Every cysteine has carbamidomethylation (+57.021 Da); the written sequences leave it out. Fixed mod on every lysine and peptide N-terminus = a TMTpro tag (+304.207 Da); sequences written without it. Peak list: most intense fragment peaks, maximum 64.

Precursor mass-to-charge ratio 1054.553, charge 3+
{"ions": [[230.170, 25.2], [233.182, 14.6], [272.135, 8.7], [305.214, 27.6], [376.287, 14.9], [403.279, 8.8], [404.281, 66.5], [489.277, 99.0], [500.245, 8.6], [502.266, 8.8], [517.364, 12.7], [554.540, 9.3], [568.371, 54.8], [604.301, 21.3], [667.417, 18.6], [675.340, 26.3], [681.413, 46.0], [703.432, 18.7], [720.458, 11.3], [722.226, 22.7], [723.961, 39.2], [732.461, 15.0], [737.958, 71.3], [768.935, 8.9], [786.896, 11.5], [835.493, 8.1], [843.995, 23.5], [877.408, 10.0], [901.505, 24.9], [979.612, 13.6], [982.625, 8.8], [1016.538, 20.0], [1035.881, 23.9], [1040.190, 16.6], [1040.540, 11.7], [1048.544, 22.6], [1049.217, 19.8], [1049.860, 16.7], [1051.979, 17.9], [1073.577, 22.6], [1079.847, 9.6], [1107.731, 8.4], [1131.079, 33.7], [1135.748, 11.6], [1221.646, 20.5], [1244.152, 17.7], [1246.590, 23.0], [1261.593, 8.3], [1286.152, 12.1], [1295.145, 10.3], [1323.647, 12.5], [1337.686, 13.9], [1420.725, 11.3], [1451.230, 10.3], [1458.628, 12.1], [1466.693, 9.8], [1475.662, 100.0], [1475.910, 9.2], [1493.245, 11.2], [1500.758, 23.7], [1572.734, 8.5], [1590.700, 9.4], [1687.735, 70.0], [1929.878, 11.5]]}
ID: VLGEKPELPDGGDDDDIIADISNR
ID confidence: secure, 99%
Modifications: only the fixed ones
Molecular formula: C123[13C]14H223N31[15N]4O49
Monoisotopic mass: 3160.6385 Da
Explained intensity: 63%
Protein match: Scinderin (SCIN, Q9Y6U3)
Position in protein: 223-246
Organism: Homo sapiens
Matched peaks: 272.14 = y2-NH3, 305.21 = tag ion, 376.29 = a1, 404.28 = b1, 489.28 = y4, 517.36 = b2, 568.37 = b5(2+), 604.30 = y5, 675.34 = y6, 681.41 = b7(2+), 703.43 = b4, 737.96 = b8(2+), 835.49 = b10-NH3(2+), 844.00 = b10(2+), 901.51 = y8, 1016.54 = y9, 1048.54 = precursor-H2O(3+), 1073.58 = b15(2+), 1107.73 = a5, 1131.08 = b16(2+), 1135.75 = b5, 1244.15 = b18(2+), 1246.59 = y11, 1458.63 = y14-NH3, 1475.66 = y14, 1590.70 = y15, 1687.74 = y16, 1929.88 = y18

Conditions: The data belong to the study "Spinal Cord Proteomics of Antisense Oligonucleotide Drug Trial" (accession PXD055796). Organism of origin: Homo sapiens. Recorded for this sample: run type: fraction series; material: spinal cord tissue; extract: high-pH reversed-phase peptide fraction; fraction: 60. Protein digestion was performed with trypsin. Mass spectrometer Orbitrap Astral, fragmentation HCD.